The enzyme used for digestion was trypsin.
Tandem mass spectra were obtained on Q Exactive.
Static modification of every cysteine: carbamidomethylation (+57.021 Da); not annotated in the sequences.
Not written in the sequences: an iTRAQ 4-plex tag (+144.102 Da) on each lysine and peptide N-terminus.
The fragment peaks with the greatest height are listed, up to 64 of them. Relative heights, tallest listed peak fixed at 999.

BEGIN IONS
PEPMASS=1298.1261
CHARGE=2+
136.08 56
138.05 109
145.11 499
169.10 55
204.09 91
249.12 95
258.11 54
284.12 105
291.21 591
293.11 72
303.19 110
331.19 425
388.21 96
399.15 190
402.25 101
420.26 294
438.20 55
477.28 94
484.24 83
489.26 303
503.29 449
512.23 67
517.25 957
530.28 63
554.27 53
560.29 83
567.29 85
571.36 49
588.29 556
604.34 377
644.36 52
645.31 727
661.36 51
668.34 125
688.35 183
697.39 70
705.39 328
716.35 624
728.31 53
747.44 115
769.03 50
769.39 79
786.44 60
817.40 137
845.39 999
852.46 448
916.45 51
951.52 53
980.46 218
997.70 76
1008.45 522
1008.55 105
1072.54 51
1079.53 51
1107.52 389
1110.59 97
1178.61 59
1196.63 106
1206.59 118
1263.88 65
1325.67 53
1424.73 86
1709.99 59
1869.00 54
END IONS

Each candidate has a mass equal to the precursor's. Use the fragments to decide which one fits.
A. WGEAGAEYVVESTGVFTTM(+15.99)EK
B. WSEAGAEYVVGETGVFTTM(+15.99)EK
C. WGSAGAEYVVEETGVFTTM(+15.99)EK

Answer: A
Ion matches (b and y): 17 for A, 8 for B and 10 for C.

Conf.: high, 99%
Assignments:
- b(7), 845.39
- b(3), 517.25
- b(5), 645.31
- b(6), 716.35
- y(1), 291.21
- b(4), 588.29
- b(8), 1008.45
- tag ion, 145.11
- y(3)-CH4SO, 503.29
- y(6)-CH4SO, 852.46
- b(1), 331.19
- b(9), 1107.52
- y(4)-CH4SO, 604.34
- y(5)-CH4SO, 705.39
- a(3), 489.26
- y(2), 420.26
- a(8), 980.46
- a(6), 688.35
- a(7), 817.40
- y(4), 668.34
- b(10), 1206.59
- a(1), 303.19
- y(10)-CH4SO, 1196.63
- y(2)-H2O, 402.25
- b(2), 388.21
- internal FT, 249.12
- y(12)-CH4SO, 1424.73
- y(3), 567.29
- a(4), 560.29
- y(5), 769.39
- internal EY, 293.11
- immonium Y, 136.08
- internal GEA, 258.11
- y(7)-CH4SO, 951.52
- y(11)-CH4SO, 1325.67
- a(9), 1079.53
- y(6), 916.45
- y(8), 1072.54